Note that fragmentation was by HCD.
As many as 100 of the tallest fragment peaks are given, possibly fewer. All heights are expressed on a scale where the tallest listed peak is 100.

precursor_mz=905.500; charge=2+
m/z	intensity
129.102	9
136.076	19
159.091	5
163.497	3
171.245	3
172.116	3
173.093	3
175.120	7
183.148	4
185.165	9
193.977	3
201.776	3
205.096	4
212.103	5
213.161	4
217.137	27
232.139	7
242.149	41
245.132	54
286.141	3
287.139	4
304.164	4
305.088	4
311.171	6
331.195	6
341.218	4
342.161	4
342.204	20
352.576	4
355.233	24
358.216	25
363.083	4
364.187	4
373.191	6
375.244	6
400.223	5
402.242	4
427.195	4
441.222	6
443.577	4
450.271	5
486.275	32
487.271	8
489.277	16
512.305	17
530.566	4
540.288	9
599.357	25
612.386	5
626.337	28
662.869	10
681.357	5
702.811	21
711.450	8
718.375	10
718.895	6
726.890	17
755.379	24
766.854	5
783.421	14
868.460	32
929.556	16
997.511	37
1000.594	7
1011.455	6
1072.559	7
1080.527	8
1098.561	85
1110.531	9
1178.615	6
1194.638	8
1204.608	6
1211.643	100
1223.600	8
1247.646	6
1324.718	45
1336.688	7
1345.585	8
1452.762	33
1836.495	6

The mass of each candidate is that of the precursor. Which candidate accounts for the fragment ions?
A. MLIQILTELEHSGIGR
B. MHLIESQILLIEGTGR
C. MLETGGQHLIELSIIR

Result: A, MLIQILTELEHSGIGR. Totals of matched b and y ions: 19 for A, 2 for B and 3 for C.

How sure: firm, 99%
Fragment matches: 1211.643 = y11, 1098.561 = y10, 245.132 = b2, 1324.718 = y12, 242.149 = int. IQ, 997.511 = y9, 1452.762 = y13, 486.275 = b4, 868.460 = y8, 626.337 = y6, 217.137 = a2, 358.216 = b3, 599.357 = b5, 755.379 = y7, 355.233 = int. LIQ, 726.890 = y13++, 489.277 = y5, 783.421 = y14++, 718.375 = y13-NH3++, 662.869 = y12++, 1080.527 = y10-H2O, 175.120 = y1, 232.139 = y2, 402.242 = y4